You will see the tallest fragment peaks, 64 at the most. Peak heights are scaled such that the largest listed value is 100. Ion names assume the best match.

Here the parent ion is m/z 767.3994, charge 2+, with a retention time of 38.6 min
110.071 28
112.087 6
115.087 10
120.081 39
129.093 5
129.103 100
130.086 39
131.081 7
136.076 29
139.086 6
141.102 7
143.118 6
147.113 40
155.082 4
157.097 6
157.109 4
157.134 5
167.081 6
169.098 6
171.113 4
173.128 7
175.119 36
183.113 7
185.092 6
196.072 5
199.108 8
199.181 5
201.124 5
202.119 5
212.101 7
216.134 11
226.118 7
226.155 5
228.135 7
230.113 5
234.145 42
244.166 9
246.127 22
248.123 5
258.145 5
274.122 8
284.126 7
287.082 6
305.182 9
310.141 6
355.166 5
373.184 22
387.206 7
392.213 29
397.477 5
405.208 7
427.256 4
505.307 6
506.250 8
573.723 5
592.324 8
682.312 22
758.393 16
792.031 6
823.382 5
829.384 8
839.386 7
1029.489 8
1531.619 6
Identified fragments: [(147.113, "y1"), (234.145, "y2"), (305.182, "y3"), (392.213, "y4"), (592.324, "y6"), (373.184, "b3"), (682.312, "b6"), (829.384, "b7"), (1029.489, "b9"), (129.103, "y1-18"), (130.086, "y1-17"), (216.134, "y2-18"), (506.250, "b9-18^2+"), (758.393, "p-18^2+"), (310.141, "internal-PPD"), (112.087, "R-17 immonium"), (120.081, "F immonium")]
Putative peptide: ESRPPDFISISASK, probability 0.99
Mods: none
Chemical formula: C67H108N18O23
Calculated monoisotopic mass: 1532.7835 Da
Intensity explained: 53%
Cleavages seen: 9 of 13
Protein: HMG box transcription factor BBX (BBX, Q8WY36)
Protein's organism: Homo sapiens
Neutral mass: 1532.784 Da
Order taken from the database: E1-R3, P4-D6

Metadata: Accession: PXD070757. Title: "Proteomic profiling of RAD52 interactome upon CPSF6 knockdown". Organism: Homo sapiens. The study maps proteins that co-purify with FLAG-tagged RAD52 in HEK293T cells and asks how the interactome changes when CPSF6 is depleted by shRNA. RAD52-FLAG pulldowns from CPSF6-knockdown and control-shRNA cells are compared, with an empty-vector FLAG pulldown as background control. Experimental condition: strain: HEK293T; material: cells; treatment: RAD52-FLAG bait; extract: anti-FLAG immunoprecipitation. Cleavage enzyme: trypsin. Fragment spectra were generated by HCD and measured on Q Exactive.